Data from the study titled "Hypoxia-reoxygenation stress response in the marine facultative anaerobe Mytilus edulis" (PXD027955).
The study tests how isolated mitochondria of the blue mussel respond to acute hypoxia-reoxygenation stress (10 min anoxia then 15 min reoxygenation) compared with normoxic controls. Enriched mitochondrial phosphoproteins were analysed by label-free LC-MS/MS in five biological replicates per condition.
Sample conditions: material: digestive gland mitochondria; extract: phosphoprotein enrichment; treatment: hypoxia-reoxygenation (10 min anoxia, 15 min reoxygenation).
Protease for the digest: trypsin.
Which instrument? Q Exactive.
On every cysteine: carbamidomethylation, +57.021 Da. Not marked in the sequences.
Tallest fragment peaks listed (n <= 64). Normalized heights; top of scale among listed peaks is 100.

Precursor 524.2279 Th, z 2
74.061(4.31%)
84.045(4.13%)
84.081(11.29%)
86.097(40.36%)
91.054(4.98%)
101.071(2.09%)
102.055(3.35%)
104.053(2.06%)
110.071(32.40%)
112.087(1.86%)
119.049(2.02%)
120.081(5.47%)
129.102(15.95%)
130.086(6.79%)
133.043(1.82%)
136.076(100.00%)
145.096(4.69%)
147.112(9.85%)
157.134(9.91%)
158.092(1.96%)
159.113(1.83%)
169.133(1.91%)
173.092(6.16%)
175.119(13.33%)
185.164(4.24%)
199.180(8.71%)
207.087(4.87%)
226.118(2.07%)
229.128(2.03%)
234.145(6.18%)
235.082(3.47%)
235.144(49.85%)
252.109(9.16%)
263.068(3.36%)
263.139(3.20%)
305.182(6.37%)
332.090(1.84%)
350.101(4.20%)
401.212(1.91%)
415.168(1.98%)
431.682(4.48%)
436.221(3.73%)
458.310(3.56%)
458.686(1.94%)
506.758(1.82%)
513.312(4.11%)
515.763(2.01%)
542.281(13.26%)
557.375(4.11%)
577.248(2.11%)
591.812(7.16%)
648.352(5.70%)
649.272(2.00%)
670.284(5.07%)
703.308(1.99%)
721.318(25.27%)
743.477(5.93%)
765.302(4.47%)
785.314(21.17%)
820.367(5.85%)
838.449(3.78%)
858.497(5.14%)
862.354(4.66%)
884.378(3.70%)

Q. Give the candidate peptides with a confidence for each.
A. YVDM(+15.99)SMASK
Est. probability: 0.95
Not ruled out: YVDMSM(+15.99)ASK (0.05)
Same sequence; the site is what is uncertain.

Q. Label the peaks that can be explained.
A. 136.076 (Imm-Y), 235.144 (a2), 721.318 (y7-CH4SO), 785.314 (y7), 129.102 (y1-H2O), 84.081 (Imm-K-NH3), 147.112 (y1), 130.086 (y1-NH3), 305.182 (y3), 234.145 (y2), 670.284 (y6), 350.101 (DM(+15.99)S internal), 436.221 (y4), 884.378 (y8), 263.139 (b2), 104.053 (Imm-M), 332.090 (DM(+15.99)S-H2O internal)

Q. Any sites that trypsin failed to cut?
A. No missed sites.

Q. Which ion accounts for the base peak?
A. m/z 136.076 is labelled Imm-Y, which refers to the immonium ion of tyrosine.